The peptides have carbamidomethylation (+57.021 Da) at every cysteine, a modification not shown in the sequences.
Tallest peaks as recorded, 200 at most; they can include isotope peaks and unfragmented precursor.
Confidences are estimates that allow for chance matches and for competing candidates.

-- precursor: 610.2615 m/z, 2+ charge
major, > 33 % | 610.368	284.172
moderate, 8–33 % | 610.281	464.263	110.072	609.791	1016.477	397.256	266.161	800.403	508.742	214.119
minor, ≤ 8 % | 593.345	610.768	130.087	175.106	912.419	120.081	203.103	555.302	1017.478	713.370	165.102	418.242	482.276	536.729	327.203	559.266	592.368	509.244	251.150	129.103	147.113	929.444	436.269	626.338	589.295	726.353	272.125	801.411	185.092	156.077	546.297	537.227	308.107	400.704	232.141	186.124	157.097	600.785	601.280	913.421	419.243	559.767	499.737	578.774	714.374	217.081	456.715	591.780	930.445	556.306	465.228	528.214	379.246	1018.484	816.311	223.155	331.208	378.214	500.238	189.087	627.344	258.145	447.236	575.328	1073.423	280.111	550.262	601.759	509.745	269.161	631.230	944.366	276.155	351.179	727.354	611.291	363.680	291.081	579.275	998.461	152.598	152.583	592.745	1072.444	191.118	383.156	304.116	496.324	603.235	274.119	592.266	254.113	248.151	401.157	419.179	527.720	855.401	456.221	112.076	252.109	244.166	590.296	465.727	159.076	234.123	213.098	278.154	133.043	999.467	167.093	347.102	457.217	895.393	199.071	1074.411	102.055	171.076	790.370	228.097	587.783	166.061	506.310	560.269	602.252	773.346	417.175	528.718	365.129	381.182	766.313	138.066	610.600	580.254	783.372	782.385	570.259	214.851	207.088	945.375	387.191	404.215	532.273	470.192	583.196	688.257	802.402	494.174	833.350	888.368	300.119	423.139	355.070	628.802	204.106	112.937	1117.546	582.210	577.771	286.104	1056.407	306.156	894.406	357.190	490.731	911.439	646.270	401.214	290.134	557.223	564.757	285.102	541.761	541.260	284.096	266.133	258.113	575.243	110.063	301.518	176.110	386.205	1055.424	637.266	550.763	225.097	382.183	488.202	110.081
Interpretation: FCGEHGQQEK
Match probability: 0.99
Also possible: none found
PTMs: only the fixed ones
Calculated monoisotopic mass: 1218.5088 Da
Error: -0.3 ppm
Share of listed intensity explained: 16%
Protein: tRNA:m(4)X modification enzyme TRM13 (TRMT13, A0A8V0ZWQ4)
Protein's organism: Gallus gallus
Order not shown by the fragments: none
Annotation:
imm(E)	102.055
imm(H)	110.072
imm(F)	120.081
y1-H2O+	129.103
y1-NH3+	130.087
imm(C(cam))	133.043
y1+	147.113
y2-H2O+	258.145
y2+	276.155
a2+	280.111
b2+	308.107
internal CGE	347.102
y6++	363.680
b3+	365.129
y3-H2O+	386.205
y3-NH3+	387.191
y3+	404.215
y8++	456.715
y8++ isotope	457.217
b4+	494.174
y9-H2O++	527.720
y9-NH3++	528.214
y9-NH3++ isotope	528.718
y4+	532.273
y9++	536.729
y9++ isotope	537.227
y5+	589.295
y5+ isotope	590.296
a5+	603.235
b5+	631.230
b6+	688.257
y6+	726.353
y6+ isotope	727.354
b7+	816.311
y7+	855.401
y8-H2O+	894.406
y8-NH3+	895.393
y8+	912.419
y8+ isotope	913.421
b8+	944.366
b8+ isotope	945.375
y9-NH3+	1055.424
y9+	1072.444
Likely also present: TTSESSAHSVGR [z=2] - b2+ 203.103, y2+ 232.141, b3+ 290.134, y3+ 331.208, y4+ 418.242, b4+ 419.179, y5+ 555.302, y6+ 626.338, y7+ 713.370, y8+ 800.403, b9+ 888.368, y9+ 929.444, y10+ 1016.477

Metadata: Recorded for this sample: organism: Gallus gallus; fraction: high-pH fraction 7. Digestion of the proteins employed trypsin. The peptide ions were fragmented by HCD; the mass spectrometer was Q Exactive.